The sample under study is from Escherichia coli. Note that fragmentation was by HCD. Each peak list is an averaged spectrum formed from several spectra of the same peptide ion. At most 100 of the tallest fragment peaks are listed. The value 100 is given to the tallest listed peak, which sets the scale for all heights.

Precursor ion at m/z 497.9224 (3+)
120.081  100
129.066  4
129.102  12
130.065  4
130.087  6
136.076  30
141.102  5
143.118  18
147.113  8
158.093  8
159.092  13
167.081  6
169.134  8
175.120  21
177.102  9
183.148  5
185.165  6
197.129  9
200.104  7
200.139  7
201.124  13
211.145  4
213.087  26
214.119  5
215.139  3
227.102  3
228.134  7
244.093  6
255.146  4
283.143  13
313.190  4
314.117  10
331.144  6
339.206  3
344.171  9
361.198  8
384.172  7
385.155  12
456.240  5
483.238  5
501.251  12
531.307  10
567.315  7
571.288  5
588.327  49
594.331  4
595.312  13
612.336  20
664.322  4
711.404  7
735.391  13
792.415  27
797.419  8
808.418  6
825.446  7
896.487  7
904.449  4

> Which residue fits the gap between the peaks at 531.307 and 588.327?
Between the peaks lies a gap of 57.020, matching glycine (G), for which the residue mass is 57.021.

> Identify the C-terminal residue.
Arginine (R).

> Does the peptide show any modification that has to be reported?
The answer is no.

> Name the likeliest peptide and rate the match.
QMAAVAQGFGGIWR [99%]

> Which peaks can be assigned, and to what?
{"y1": 175.12, "y2": 361.20, "y4": 531.31, "y5": 588.33, "y6": 735.39, "y7": 792.42, "b3": 331.14, "b5": 501.25, "b9": 904.45, "y1-17": 158.09, "y2-17": 344.17, "y5-17": 571.29, "b3-17": 314.12, "b4-18": 384.17, "b4-17": 385.16, "b5-18": 483.24, "internal-AQ": 200.10, "internal-GGI": 228.13, "internal-AAVA": 313.19, "imm. F": 120.08, "imm. W": 159.09}

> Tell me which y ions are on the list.
y1, y2, y4, y5, y6 and y7.

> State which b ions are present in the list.
b3, b5 and b9.

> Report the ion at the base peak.
At m/z 120.081 the ion is imm. F, which denotes the immonium ion of phenylalanine.

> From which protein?
Putative NAD(P)H nitroreductase YdjA (ydjA, P0ACY1), residues 119 to 132.